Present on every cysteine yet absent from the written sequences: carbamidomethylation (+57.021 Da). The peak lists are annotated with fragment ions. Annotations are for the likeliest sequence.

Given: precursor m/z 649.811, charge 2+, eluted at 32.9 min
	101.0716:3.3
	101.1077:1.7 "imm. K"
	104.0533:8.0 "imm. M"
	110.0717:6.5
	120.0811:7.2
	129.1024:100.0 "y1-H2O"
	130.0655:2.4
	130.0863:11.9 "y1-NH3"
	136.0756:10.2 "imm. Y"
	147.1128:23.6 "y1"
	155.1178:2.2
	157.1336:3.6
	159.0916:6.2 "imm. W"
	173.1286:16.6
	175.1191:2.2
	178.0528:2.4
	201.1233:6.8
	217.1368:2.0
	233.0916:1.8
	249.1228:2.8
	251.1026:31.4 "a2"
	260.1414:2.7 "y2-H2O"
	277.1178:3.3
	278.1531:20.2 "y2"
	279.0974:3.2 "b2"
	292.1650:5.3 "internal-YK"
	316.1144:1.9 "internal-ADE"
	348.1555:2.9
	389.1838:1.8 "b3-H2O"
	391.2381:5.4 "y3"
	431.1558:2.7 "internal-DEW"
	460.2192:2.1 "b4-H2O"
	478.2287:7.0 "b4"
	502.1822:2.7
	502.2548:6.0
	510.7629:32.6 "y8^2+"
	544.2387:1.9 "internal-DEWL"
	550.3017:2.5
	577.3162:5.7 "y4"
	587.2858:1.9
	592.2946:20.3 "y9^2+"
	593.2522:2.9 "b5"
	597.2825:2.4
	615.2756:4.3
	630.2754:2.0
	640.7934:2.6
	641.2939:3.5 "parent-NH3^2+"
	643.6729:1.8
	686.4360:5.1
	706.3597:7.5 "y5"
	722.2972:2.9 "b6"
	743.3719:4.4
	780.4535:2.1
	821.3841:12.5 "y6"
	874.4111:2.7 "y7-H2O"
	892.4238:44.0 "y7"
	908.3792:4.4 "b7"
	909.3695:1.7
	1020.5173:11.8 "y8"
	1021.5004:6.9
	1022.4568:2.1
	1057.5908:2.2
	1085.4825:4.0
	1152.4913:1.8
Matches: {"DYKADEWLMK": "confident, 99%"}
Modifications: none
Formula: C59H87N13O18S
Bond coverage: 9 of 9
Neutral mass: 1297.607 Da

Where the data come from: Species of origin: Homo sapiens. Sample details: strain: HUVEC; material: endothelial cell lysate immunoprecipitate; treatment: VEGF; time: 60 min; method: nanoLC-MS/MS Q Exactive, label-free DDA. Fragmentation = HCD.